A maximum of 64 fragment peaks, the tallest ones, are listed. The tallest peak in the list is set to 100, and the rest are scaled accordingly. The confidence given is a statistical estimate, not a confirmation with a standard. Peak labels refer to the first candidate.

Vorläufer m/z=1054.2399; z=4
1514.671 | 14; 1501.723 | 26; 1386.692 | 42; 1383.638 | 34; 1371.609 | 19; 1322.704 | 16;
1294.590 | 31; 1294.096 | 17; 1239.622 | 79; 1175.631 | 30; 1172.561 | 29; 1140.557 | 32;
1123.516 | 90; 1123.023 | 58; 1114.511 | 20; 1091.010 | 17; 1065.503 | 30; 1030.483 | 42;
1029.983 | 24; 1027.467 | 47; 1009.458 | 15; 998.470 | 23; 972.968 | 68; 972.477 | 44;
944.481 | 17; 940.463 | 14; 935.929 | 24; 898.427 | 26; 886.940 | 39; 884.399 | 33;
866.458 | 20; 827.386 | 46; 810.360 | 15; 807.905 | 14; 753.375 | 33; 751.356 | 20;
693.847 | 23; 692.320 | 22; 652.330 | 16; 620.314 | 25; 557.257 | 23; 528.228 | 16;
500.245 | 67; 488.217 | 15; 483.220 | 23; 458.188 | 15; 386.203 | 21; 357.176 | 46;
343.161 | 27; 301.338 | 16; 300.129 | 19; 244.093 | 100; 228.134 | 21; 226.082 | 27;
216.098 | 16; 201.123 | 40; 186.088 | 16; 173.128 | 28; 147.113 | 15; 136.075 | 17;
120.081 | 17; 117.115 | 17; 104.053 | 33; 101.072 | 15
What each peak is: {"101.072": "Q immonium", "104.053": "M immonium", "120.081": "F immonium", "147.113": "y(1)", "173.128": "a(2)", "186.088": "int. GQ", "201.123": "b(2)", "216.098": "int. QD-CO", "228.134": "int. IN", "244.093": "int. QD", "300.129": "int. GQN", "343.161": "int. NEV", "357.176": "int. LQD", "386.203": "b(4)", "458.188": "int. NEVD", "483.220": "b(5)-NH3", "488.217": "int. LQDM", "500.245": "b(5)", "528.228": "int. PTEAE", "620.314": "y(10)^2", "652.330": "y(5)", "693.847": "y(11)^2", "751.356": "y(12)^2", "753.375": "y(6)", "807.905": "y(13)^2", "810.360": "b(8)-NH3", "827.386": "b(8)", "866.458": "y(7)", "886.940": "y(15)^2", "898.427": "b(9)", "972.477": "y(17)^2", "1009.458": "b(10)-H2O", "1027.467": "b(10)", "1029.983": "y(18)^2", "1030.483": "y(18)^2 M+1", "1065.503": "y(19)^2", "1114.511": "y(20)-NH3^2", "1123.023": "y(20)^2", "1123.516": "b(11)-NH3", "1140.557": "b(11)", "1172.561": "y(21)^2", "1175.631": "y(10)-CH4SO", "1239.622": "y(10)", "1294.096": "y(23)^2", "1294.590": "y(23)^2 M+1", "1383.638": "b(13)", "1386.692": "y(11)", "1501.723": "y(12)", "1514.671": "b(14)"}
Candidate: SLGQNPTEAELQDMINEVDADGNGTIDFPEFLTMM(+15.99)ARK
Match probability: 55%
Next best: SLGQNPTEAELQDMINEVDADGNGTIDFPEFLTM(+15.99)MARK (confidence 45%)
These differ only in where the modification sits.

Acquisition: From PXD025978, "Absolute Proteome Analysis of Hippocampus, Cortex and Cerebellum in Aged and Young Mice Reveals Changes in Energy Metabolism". Derived from Mus musculus. Experimental condition: strain: C57BL/10J; extract: SDS lysate, MED FASP LysC and trypsin digest. The peptides come from proteins digested with trypsin. Acquisition: HCD on Q Exactive HF.